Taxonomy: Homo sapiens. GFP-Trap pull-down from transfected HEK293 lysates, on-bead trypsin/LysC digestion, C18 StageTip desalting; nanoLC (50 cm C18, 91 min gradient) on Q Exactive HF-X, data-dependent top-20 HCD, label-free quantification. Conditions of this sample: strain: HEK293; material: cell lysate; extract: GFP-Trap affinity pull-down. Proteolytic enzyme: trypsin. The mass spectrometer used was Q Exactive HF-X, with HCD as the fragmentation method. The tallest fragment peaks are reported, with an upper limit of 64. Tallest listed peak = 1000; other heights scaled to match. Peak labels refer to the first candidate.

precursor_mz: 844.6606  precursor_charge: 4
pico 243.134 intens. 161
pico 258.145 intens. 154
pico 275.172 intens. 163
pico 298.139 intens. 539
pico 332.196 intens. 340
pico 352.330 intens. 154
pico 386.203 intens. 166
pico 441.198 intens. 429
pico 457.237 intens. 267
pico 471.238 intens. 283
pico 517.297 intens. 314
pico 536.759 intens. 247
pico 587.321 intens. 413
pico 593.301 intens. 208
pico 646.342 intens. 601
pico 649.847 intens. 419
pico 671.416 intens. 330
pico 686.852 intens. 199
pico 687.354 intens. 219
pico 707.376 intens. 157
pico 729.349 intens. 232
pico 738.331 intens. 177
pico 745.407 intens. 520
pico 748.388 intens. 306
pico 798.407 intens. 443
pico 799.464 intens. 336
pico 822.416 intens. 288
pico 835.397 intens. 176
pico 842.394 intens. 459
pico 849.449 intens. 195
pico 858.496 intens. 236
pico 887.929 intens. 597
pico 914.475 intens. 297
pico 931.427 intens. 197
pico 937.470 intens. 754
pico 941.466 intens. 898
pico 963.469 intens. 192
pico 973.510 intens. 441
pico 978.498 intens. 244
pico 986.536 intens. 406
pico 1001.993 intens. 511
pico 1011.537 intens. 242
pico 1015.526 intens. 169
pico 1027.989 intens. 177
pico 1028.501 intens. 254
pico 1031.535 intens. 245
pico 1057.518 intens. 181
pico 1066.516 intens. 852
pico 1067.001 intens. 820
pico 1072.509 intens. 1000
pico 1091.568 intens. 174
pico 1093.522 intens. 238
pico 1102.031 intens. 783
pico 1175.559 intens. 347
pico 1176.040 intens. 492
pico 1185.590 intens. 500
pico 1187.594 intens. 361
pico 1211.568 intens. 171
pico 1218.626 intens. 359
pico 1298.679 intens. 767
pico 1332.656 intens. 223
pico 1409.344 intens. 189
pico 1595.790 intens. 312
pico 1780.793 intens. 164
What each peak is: b10+ = 1072.51, b9+ = 941.47, y11+ = 1298.68, y5+ = 646.34, PEA internal = 298.14, y6+ = 745.41, b11+ = 1185.59, b8+ = 842.39, y14++ = 798.41, y8+ = 973.51, PDLD internal = 441.20, y11++ = 649.85, y4+ = 517.30, y14+ = 1595.79, b9++ = 471.24, b10++ = 536.76, y7+ = 858.50, b12+ = 1332.66, b11++ = 593.30, y3-H2O+ = 386.20, b16+ = 1780.79, y2+ = 275.17, y2-NH3+ = 258.15
Call: AERDELAGVMIFSTMEPEAPDLDLVEIEQK
Assignment confidence: very likely
Monoisotopic mass: 3374.6262 Da
Matched intensity: 42%
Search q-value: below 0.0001
From protein: Sorting nexin-9 (SNX9, Q9Y5X1)